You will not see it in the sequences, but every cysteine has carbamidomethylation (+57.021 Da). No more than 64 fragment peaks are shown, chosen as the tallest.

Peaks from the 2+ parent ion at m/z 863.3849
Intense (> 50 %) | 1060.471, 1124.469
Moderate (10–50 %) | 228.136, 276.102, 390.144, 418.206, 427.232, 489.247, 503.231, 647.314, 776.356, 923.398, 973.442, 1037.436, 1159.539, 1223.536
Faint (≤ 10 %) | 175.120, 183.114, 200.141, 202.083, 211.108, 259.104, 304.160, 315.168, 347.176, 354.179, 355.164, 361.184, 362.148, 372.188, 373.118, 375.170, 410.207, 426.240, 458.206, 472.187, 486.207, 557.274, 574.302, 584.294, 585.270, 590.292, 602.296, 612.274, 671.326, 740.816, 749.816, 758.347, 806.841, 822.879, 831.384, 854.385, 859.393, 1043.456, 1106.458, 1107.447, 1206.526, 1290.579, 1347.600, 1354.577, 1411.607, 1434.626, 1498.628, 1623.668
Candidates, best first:
- LNSGMVSNM(ox)EGTAGGER (prob. 0.99)
Mods: oxidation on M9
Intensity explained: 90%
Neutral mass: 1724.755 Da
Order not fixed by the main ion series: none
Fragment matches: 175.120: y1 +R | 304.160: y2 +E | 361.184: y3 +G | 418.206: y4 +G | 489.247: y5 +A | 590.292: y6 +T | 647.314: y7 +G | 776.356: y8 +E | 923.398: y9 +M(ox) | 1037.436: y10 +N | 1124.469: y11 +S | 1223.536: y12 +V | 612.274: y12^2+ | 1354.577: y13 +M | 1411.607: y14 +G | 1498.628: y15 +S | 749.816: y15^2+ | 806.841: y16^2+ +N | 228.136: b2 +LN | 315.168: b3 +S | 372.188: b4 +G | 503.231: b5 +M | 602.296: b6 +V | 758.347: y8-H2O | 859.393: y9-CH4SO | 973.442: y10-CH4SO | 1060.471: y11-CH4SO | 1106.458: y11-H2O | 1107.447: y11-NH3 | 1159.539: y12-CH4SO | 1290.579: y13-CH4SO | 1347.600: y14-CH4SO | 1434.626: y15-CH4SO | 740.816: y15-H2O^2+ | 211.108: b2-NH3 | 354.179: b4-H2O | 355.164: b4-NH3 | 486.207: b5-NH3 | 584.294: b6-H2O | 585.270: b6-NH3 | 671.326: b7-H2O | 200.141: a2 | 574.302: a6 | 831.384: precursor-CH4SO^2+ | 854.385: precursor-H2O^2+ | 202.083: NS internal | 259.104: NSG internal | 276.102: SGM internal | 375.170: SGMV internal | 390.144: NSGM internal

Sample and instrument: Origin (species): Homo sapiens. Peptides were generated by digestion with trypsin. For these spectra the fragmentation method was HCD.